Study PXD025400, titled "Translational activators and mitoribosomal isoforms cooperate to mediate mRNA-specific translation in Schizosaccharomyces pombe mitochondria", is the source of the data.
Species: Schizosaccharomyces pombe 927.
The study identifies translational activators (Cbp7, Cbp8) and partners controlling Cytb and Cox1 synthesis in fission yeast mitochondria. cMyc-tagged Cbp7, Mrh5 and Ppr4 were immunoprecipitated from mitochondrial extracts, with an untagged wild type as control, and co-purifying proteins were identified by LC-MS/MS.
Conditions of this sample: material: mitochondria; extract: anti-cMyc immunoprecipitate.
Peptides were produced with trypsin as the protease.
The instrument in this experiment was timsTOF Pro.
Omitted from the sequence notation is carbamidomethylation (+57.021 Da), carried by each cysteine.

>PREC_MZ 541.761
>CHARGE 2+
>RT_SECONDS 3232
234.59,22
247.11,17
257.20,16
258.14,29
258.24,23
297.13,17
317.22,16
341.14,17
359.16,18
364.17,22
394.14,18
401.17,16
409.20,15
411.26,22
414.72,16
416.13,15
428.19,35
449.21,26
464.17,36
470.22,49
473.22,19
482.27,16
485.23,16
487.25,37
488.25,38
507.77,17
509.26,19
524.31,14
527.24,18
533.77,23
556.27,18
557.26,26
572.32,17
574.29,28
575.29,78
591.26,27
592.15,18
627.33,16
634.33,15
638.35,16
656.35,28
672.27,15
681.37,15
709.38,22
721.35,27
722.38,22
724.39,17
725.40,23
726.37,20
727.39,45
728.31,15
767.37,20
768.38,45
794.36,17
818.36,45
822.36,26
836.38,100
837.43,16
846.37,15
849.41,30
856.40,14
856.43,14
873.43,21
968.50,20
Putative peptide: FVDFSPNEK
Probability: 0.99
Modifications: none; Chemical formula: C50H71N11O16; Theoretical neutral mass: 1081.5080 Da; Backbone bonds with an ion: 4 of 8; From protein: Eukaryotic translation initiation factor 3 subunit B (SPAC25G10.08, Q10425); Taxon: Schizosaccharomyces pombe; Precursor neutral mass: 1081.507 Da; Order not fixed by the main ion series: F1-V2, P6-K9
Identified fragments:
* 487.25 = y4
* 574.29 = y5
* 721.35 = y6
* 836.38 = y7
* 258.14 = y2-18
* 470.22 = y4-17
* 556.27 = y5-18
* 557.26 = y5-17
* 818.36 = y7-18